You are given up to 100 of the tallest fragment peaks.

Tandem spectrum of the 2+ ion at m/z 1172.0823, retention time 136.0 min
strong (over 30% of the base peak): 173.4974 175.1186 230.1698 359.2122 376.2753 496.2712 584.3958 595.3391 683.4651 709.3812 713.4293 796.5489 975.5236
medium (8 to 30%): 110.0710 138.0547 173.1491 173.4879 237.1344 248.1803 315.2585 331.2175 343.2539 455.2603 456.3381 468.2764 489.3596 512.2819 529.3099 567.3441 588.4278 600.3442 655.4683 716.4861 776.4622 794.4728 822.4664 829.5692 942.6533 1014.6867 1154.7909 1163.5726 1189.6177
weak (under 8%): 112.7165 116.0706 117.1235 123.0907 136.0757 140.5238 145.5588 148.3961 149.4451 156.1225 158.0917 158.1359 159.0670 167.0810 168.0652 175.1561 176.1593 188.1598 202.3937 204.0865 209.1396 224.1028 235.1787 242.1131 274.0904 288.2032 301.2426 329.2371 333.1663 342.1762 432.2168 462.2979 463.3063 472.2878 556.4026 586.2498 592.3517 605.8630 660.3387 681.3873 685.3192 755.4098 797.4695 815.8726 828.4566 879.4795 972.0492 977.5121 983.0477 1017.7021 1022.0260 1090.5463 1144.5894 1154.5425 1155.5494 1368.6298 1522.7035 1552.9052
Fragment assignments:
110.0710: H immonium
158.0917: y1-NH3
175.1186: y1
209.1396: int HV-CO
224.1028: int GPS-H2O
230.1698: cleaved tag
237.1344: int HV
242.1131: int GPS
288.2032: y2
331.2175: a1
359.2122: b1
455.2603: y4-NH3
468.2764: a2
472.2878: y4
496.2712: b2
512.2819: y5-NH3
529.3099: y5
567.3441: a3
595.3391: b3
600.3442: y6
681.3873: a4
709.3812: b4
713.4293: y7
794.4728: a5
815.8726: b12²⁺
822.4664: b5
828.4566: y8
879.4795: b6
975.5236: y9
1090.5463: y10
1154.5425: b8
1155.5494: b8 iso1
1163.5726: precursor-NH3²⁺
1189.6177: y11
1368.6298: b10
Assignment: [TMT6plex]-EHVNLGC[Carbamidomethyl]DVDFDIAGPSIR
ID confidence: 99%
Mods: a TMT 6/10/11-plex tag on the N-terminus and carbamidomethylation on C7 | Chemical formula: C98[13C]4H160N27[15N]O33S | Calculated monoisotopic mass: 2342.1528 Da | Error: -1.2 ppm | Intensity explained: 51% | Bonds covered: 16 of 18 | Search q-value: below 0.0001 | Precursor neutral mass: 2342.150 Da | Order not shown by the fragments: C7-D8, P16-S17

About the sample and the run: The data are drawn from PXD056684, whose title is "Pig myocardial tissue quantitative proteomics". The sample under study is from Sus scrofa domesticus. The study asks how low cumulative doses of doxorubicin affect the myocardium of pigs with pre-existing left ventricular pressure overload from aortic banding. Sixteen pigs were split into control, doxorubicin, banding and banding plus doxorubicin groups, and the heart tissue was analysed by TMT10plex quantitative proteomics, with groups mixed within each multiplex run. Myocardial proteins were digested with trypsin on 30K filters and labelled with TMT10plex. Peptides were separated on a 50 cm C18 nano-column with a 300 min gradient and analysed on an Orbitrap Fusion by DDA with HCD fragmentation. Sample conditions: strain: Large White; material: myocardial tissue. Enzyme used for proteolysis: trypsin. Data were collected with HCD fragmentation on Orbitrap Fusion.